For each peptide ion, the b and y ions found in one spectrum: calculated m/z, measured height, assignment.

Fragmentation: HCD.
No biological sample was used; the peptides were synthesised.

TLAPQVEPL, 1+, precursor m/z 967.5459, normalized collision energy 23
```text
132.10, 2 <y(1)>
215.14, 2 <b(2)>
229.15, 19 <y(2)>
286.18, 6 <b(3)>
358.20, 13 <y(3)>
383.23, 7 <b(4)>
457.27, 10 <y(4)>
511.29, 69 <b(5)>
585.32, 5 <y(5)>
610.36, 341 <b(6)>
682.38, 806 <y(6)>
739.40, 999 <b(7)>
753.41, 168 <y(7)>
836.45, 21 <b(8)>
866.50, 3 <y(8)>
```

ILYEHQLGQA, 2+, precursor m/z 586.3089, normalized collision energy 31
```text
218.11, 180 <y(2)>
227.18, 999 <b(2)>
275.14, 100 <y(3)>
390.24, 67 <b(3)>
392.70, 108 <b(6)++>
516.28, 140 <y(5)>
653.34, 408 <y(6)>
656.34, 136 <b(5)>
782.38, 105 <y(7)>
784.40, 753 <b(6)>
897.48, 350 <b(7)>
945.44, 991 <y(8)>
954.50, 450 <b(8)>
1058.53, 283 <y(9)>
```

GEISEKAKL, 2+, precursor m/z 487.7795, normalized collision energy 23
```text
132.10, 121 <y(1)>
187.07, 448 <b(2)>
260.20, 87 <y(2)>
300.16, 226 <b(3)>
331.23, 59 <y(3)>
338.21, 52 <y(6)++>
387.19, 73 <b(4)>
394.75, 888 <y(7)++>
422.23, 206 <b(8)++>
459.27, 61 <y(8)++>
459.33, 132 <y(4)>
516.23, 31 <b(5)>
588.37, 140 <y(5)>
644.33, 37 <b(6)>
675.40, 999 <y(6)>
715.36, 215 <b(7)>
788.49, 464 <y(7)>
843.46, 159 <b(8)>
```

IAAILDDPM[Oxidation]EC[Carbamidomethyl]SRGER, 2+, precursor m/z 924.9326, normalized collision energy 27
```text
175.12, 61 <y(1)>
185.13, 15 <b(2)>
256.17, 70 <b(3)>
361.18, 19 <y(3)>
369.25, 53 <b(4)>
482.33, 17 <b(5)>
569.24, 999 <y(9)++>
626.76, 272 <y(10)++>
684.27, 20 <y(11)++>
712.39, 139 <b(7)>
764.35, 29 <y(6)>
868.39, 22 <y(15)++>
1085.52, 11 <b(10)>
1137.48, 118 <y(9)>
1252.50, 14 <y(10)>
```

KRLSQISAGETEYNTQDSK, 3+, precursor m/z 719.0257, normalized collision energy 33
```text
147.11, 228 <y(1)>
234.14, 548 <y(2)>
349.17, 252 <y(3)>
363.73, 117 <b(6)++>
407.25, 187 <b(7)++>
442.77, 173 <b(8)++>
471.28, 131 <b(9)++>
477.23, 255 <y(4)>
535.80, 270 <b(10)++>
578.28, 540 <y(5)>
613.38, 367 <b(5)>
650.85, 188 <b(12)++>
692.32, 603 <y(6)>
726.46, 274 <b(6)>
789.40, 82 <b(14)++>
813.49, 244 <b(7)>
855.38, 999 <y(7)>
884.53, 202 <b(8)>
941.55, 281 <b(9)>
984.43, 449 <y(8)>
1070.60, 410 <b(10)>
1085.47, 421 <y(9)>
1271.54, 183 <y(11)>
1300.69, 131 <b(12)>
1342.58, 88 <y(12)>
```

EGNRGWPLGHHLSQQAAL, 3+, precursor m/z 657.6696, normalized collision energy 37
```text
132.10, 565 <y(1)>
203.14, 492 <y(2)>
399.19, 260 <b(7)++>
457.22, 51 <b(4)>
514.24, 46 <b(5)>
552.77, 272 <b(10)++>
621.30, 999 <b(11)++>
677.84, 584 <b(12)++>
700.32, 679 <b(6)>
721.36, 524 <b(13)++>
785.39, 867 <b(14)++>
849.42, 553 <b(15)++>
884.93, 130 <b(16)++>
910.45, 235 <b(8)>
967.47, 257 <b(9)>
1104.53, 633 <b(10)>
1241.59, 57 <b(11)>
```

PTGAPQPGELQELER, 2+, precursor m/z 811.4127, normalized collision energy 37
```text
175.12, 138 <y(1)>
199.11, 101 <b(2)>
256.13, 443 <b(3)>
304.16, 35 <y(2)>
327.17, 261 <b(4)>
417.25, 94 <y(3)>
424.22, 33 <b(5)>
535.78, 89 <y(9)++>
546.29, 48 <y(4)>
552.28, 26 <b(6)>
648.33, 10 <y(11)++>
674.35, 65 <y(5)>
787.43, 148 <y(6)>
835.39, 2 <b(9)>
916.47, 37 <y(7)>
973.49, 103 <y(8)>
1070.55, 999 <y(9)>
1198.61, 47 <y(10)>
1295.66, 542 <y(11)>
1366.70, 24 <y(12)>
1423.72, 64 <y(13)>
1524.77, 30 <y(14)>
```

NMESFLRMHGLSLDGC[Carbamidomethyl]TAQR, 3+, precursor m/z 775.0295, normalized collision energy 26
```text
175.12, 326 <y(1)>
246.09, 321 <b(2)>
375.13, 119 <b(3)>
573.76, 122 <b(9)++>
602.27, 378 <b(10)++>
658.82, 539 <b(11)++>
692.31, 490 <y(6)>
702.33, 349 <b(12)++>
807.34, 490 <y(7)>
816.39, 371 <b(14)++>
857.93, 389 <y(15)++>
920.43, 375 <y(8)>
974.98, 686 <y(17)++>
1007.46, 564 <y(9)>
1039.50, 999 <y(18)++>
1177.56, 309 <y(11)>
```

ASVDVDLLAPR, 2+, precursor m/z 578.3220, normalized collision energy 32
```text
159.08, 178 <b(2)>
175.12, 198 <y(1)>
258.14, 39 <b(3)>
272.17, 193 <y(2)>
343.21, 309 <y(3)>
373.17, 196 <b(4)>
456.29, 270 <y(4)>
569.38, 349 <y(5)>
684.40, 820 <y(6)>
783.47, 374 <y(7)>
884.47, 26 <b(9)>
898.50, 999 <y(8)>
997.57, 150 <y(9)>
1084.60, 23 <y(10)>
```

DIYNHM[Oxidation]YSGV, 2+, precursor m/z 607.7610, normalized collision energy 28
```text
118.09, 460 <y(1)>
175.11, 880 <y(2)>
229.12, 511 <b(2)>
262.14, 316 <y(3)>
392.18, 60 <b(3)>
425.20, 23 <y(4)>
493.71, 168 <y(8)++>
520.71, 94 <b(8)++>
549.22, 100 <b(9)++>
572.24, 56 <y(5)>
643.28, 180 <b(5)>
709.30, 194 <y(6)>
790.32, 402 <b(6)>
823.34, 253 <y(7)>
953.38, 559 <b(7)>
986.40, 999 <y(8)>
1040.41, 486 <b(8)>
1097.44, 337 <b(9)>
```